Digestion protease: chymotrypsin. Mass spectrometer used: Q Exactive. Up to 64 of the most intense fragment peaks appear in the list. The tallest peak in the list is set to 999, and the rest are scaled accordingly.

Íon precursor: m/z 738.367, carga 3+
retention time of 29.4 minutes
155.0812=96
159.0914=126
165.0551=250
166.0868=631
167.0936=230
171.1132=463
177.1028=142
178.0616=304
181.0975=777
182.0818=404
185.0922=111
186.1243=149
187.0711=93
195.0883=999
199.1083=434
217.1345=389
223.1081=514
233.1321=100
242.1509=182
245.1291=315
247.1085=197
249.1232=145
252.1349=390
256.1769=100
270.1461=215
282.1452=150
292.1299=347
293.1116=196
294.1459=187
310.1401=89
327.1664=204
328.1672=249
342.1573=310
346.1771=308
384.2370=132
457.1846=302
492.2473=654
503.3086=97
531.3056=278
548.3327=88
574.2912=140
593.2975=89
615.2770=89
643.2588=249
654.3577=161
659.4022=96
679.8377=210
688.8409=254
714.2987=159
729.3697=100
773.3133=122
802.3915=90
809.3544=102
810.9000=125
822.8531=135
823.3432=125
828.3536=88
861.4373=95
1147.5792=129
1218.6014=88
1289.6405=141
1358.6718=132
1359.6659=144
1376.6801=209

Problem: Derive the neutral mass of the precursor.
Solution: Take the m/z, subtract 1.00728, multiply what remains by 3, and you get 2212.079 Da.

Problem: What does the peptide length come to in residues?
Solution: Residue count: 21.

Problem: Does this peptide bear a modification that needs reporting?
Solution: No, nothing to report.

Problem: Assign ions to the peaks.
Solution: 166.0868: y1+, 223.1081: y2+, 252.1349: int. PTA-H2O, 256.1769: b2+, 270.1461: int. PTA, 294.1459: y3+, 327.1664: int. AASP, 328.1672: int. PFT-H2O, 346.1771: int. PFT, 384.2370: b4+, 492.2473: y5+, 503.3086: a5+, 531.3056: b5+, 574.2912: b10++, 593.2975: y6+, 659.4022: b6+, 679.8377: b13-H2O++, 688.8409: b13++, 802.3915: b15-NH3++, 810.9000: b15++, 861.4373: b16++, 1147.5792: b10+, 1218.6014: b11+, 1289.6405: b12+, 1358.6718: b13-H2O+, 1359.6659: b13-NH3+, 1376.6801: b13+

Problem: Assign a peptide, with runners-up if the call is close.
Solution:
1. RVGAFKNMQDAASPFTPTAGF (almost certain)